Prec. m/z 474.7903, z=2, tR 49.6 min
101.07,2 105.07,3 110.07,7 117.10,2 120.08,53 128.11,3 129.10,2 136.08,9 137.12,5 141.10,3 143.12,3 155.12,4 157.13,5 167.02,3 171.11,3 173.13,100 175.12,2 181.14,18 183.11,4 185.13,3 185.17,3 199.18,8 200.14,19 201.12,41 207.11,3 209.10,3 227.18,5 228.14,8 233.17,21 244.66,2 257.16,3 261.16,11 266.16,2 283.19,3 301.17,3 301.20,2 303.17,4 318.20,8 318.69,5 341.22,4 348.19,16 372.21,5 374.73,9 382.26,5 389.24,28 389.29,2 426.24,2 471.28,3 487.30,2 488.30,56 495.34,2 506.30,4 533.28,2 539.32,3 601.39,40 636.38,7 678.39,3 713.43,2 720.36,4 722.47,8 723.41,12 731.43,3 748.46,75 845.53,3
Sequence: SIFLVAHR[Label:13C(6)] (very high)
Theoretical neutral mass: 947.5648 Da; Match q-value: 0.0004; Observed mass: 947.566 Da; Order not fixed by the main ion series: S1-I2
Fragment assignments:
181.14: y(1)
318.20: y(2)
389.24: y(3)
488.30: y(4)
244.66: y(4)++
601.39: y(5)
301.20: y(5)++
748.46: y(6)
374.73: y(6)++
201.12: b(2)
348.19: b(3)
301.17: y(2)-NH3
372.21: y(3)-NH3
471.28: y(4)-NH3
731.43: y(6)-NH3
183.11: b(2)-H2O
173.13: a(2)
143.12: int. VA-CO
171.11: int. VA
209.10: int. AH
233.17: int. IF-CO
261.16: int. IF
110.07: H immonium
120.08: F immonium

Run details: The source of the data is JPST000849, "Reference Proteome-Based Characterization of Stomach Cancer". Material from Homo sapiens was analysed. The sample: strain: SNU-1; material: cells; health: stomach cancer; fraction: fraction 7. The peptides come from proteins digested with trypsin. Tandem mass spectra were obtained on Q Exactive by means of HCD fragmentation.